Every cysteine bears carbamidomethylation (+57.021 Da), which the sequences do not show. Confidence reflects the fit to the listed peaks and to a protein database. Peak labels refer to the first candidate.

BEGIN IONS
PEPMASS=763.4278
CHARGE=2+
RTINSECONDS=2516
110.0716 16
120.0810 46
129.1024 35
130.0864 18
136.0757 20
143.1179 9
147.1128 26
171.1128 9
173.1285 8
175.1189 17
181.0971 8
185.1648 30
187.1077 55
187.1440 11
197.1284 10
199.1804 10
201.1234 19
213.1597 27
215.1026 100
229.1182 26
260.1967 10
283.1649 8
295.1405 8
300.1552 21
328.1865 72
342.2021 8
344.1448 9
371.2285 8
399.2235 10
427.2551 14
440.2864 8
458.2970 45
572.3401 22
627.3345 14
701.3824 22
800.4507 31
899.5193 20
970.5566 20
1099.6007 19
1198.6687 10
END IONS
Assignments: 147.1128 = y1 +K | 260.1967 = y2 +I | 458.2970 = y4 +PT | 572.3401 = y5 +N | 701.3824 = y6 +E | 800.4507 = y7 +V | 899.5193 = y8 +V | 970.5566 = y9 +A | 1099.6007 = y10 +E | 1198.6687 = y11 +V | 215.1026 = b2 +DV | 328.1865 = b3 +I | 427.2551 = b4 +V | 627.3345 = b6 +EA | 129.1024 = y1-H2O | 130.0864 = y1-NH3 | 440.2864 = y4-H2O | 187.1077 = a2 | 143.1179 = internal-AV-CO | 171.1128 = internal-AV | 185.1648 = internal-VI-CO | 201.1234 = internal-VE-CO | 213.1597 = internal-VI | 229.1182 = internal-VE | 300.1552 = internal-VEA | 342.2021 = internal-IVE | 399.2235 = internal-VEAV
Peptide call: DVIVEAVVENPTIK (99%)
Chemical formula: C68H116N16O23
Error: +0.7 ppm
Matched intensity: 80%
Protein: Fatty acid oxidation complex subunit alpha (fadB, B6EGU2)
Observed mass: 1524.841 Da
Order not fixed by the main ion series: D1-V2, P11-T12

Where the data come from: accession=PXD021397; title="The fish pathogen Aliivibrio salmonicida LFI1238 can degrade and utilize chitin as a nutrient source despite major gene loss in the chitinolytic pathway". Species of origin: Aliivibrio salmonicida LFI1238. Sample conditions: strain: LFI1238; medium: minimal medium with 1% beta-chitin as sole carbon source; time: mid-exponential phase. Digestion of the proteins employed trypsin. The spectra come from Q Exactive, and fragmentation was by HCD.